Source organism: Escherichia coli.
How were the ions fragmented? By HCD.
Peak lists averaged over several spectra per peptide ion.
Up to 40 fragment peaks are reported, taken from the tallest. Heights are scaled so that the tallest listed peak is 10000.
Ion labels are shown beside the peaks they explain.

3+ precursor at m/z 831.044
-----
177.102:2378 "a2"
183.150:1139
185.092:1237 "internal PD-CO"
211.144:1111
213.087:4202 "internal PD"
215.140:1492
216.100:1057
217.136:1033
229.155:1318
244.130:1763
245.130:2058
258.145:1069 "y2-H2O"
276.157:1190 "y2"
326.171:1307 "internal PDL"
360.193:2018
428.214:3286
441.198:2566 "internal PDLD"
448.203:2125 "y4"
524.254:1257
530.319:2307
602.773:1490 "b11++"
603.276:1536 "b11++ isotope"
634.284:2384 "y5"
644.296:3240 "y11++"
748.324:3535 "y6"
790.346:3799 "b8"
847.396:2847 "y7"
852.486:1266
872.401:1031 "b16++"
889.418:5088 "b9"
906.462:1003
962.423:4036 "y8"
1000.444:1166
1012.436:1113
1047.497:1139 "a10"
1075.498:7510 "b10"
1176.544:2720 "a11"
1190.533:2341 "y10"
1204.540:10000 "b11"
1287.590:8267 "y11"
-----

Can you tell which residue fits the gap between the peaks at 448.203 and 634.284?
Gap of 186.081 observed, consistent with residue mass 186.079 for tryptophan (W).

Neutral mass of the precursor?
2490.110 Da, which is the difference m/z − 1.00728 multiplied by 3.

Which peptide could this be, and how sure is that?
1) GFGAGREDVWEPDLDVNWGDEK: near certain

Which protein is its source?
Catalase-peroxidase (katG, P13029), residues 180 to 201.